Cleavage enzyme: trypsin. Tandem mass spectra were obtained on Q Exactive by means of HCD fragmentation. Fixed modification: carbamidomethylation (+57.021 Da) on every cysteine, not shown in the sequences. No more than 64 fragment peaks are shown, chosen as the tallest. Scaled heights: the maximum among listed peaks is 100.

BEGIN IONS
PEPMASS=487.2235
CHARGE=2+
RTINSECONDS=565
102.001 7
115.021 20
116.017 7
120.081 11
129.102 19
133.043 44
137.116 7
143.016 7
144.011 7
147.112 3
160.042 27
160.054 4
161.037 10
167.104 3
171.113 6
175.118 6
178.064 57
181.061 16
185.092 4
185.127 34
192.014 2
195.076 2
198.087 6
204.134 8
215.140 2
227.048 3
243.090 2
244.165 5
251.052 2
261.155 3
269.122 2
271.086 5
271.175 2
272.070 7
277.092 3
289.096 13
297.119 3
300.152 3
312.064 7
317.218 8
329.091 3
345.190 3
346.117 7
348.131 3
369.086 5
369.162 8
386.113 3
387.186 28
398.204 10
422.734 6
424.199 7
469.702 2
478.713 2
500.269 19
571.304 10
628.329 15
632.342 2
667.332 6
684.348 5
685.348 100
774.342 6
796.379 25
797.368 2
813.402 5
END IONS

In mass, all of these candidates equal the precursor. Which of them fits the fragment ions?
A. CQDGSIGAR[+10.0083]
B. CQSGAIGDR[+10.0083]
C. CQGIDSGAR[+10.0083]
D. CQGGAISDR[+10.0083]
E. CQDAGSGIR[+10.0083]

The answer is D. Matches (b and y ions) = 4 for A, 5 for B, 6 for C, 10 for D and 4 for E.

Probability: 0.99
Fragment matches:
185.127,y1
300.152,y2
387.186,y3
500.269,y4
571.304,y5
628.329,y6
685.348,y7
813.402,y8
289.096,b2
346.117,b3
667.332,y7-18
796.379,y8-17
398.204,y8-18(2+)
271.086,b2-18
272.070,b2-17
329.091,b3-17
386.113,b4-17
133.043,a1
478.713,p-17(2+)